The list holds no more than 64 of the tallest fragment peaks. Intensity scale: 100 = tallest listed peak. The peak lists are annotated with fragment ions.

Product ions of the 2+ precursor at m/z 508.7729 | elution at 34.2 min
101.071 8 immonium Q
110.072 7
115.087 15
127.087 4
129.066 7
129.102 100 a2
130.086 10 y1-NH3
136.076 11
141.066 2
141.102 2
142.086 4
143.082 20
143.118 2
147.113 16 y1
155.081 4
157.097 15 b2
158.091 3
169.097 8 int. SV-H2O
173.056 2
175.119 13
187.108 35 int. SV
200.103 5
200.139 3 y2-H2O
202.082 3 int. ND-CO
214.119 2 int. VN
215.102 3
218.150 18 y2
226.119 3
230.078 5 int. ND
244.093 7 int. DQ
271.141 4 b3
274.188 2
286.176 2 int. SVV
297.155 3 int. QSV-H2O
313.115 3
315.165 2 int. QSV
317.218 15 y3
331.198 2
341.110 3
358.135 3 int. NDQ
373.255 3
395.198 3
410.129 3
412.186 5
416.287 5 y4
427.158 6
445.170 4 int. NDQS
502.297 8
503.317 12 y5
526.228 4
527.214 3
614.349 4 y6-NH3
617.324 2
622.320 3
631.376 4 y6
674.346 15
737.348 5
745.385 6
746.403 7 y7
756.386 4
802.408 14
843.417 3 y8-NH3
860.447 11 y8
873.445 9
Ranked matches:
1. GVNDQSVVAK | near certain, 99%
PTMs: none
Chemical formula: C42H73N13O16
Monoisotopic mass: 1015.5298 Da
Share of listed intensity explained: 60%
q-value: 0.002
Observed mass: 1015.531 Da
Termini: one end was not made by the enzyme

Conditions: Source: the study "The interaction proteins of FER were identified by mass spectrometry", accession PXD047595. The biological material was derived from Arabidopsis thaliana. Cleaved with trypsin. Mass spectrometer Q Exactive Plus, fragmentation HCD.